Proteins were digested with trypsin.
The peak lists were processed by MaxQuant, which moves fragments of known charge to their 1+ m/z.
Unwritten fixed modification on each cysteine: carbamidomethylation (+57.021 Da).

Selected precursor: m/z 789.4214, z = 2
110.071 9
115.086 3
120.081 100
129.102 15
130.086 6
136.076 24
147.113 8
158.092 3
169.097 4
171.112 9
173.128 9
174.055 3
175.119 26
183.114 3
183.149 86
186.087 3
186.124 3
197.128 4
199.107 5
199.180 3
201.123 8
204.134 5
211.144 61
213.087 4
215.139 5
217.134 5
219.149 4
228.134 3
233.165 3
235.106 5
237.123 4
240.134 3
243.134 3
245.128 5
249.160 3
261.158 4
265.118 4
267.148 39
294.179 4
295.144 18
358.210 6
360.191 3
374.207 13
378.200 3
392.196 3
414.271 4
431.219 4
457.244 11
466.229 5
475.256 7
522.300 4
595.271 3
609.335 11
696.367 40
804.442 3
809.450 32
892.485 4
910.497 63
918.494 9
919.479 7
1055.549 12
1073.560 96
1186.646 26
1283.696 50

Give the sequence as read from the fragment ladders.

The precursor appears at m/z 789.4214 with charge 2+; its neutral mass is 1576.828 Da.

y ladder (C-terminus first), start = water + proton (19.018):
y1 175.119: +156.101 = R
y(n) 522.300: +347.181 = a stretch that the mass alone does not identify
y(n) 609.335: +87.035 = S
y(n) 696.367: +87.032 = S
y(n) 809.450: +113.083 = L/I
y(n) 910.497: +101.047 = T
y(n) 1073.560: +163.063 = Y
y(n) 1186.646: +113.086 = L/I
y(n) 1283.696: +97.050 = P
From the last y ion to the intact peptide (MH+): 294.14 = tentatively F + F

b ions read from the N-terminal end; the starting point is a proton (1.007):
b2 295.144: +294.137 = tentatively F + F
b3 392.196: +97.052 = P

What the steps support is <gap 294.137>PLYTLSS<gap 347.181>R; they leave the rest open. Any L could be I.

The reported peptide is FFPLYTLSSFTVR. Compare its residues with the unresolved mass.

294.137: FF, 294.137 by calculation
347.181: FTV, 347.185 by calculation
The whole peptide comes to 1576.829 Da, against 1576.828 measured.

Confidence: confident
Peak identities: [(120.08, "immonium F"), (1073.56, "y9"), (183.15, "int. PL-CO"), (910.50, "y8"), (211.14, "int. PL"), (1283.70, "y11"), (696.37, "y6"), (267.15, "a2"), (809.45, "y7"), (175.12, "y1"), (1186.65, "y10"), (136.08, "immonium Y"), (295.14, "b2"), (374.21, "int. PLY"), (1055.55, "y9-H2O"), (609.34, "y5"), (173.13, "int. LS-CO"), (201.12, "int. LS"), (475.26, "int. PLYT"), (358.21, "y3-NH3"), (245.13, "int. FP"), (217.13, "int. FP-CO"), (215.14, "int. TL"), (235.11, "int. SF"), (522.30, "y4"), (892.49, "y8-H2O"), (237.12, "int. YT-CO"), (197.13, "int. TL-H2O"), (265.12, "int. YT"), (360.19, "int. LYT-H2O"), (183.11, "int. LS-H2O"), (392.20, "b3"), (158.09, "y1-NH3"), (378.20, "int. LYT")]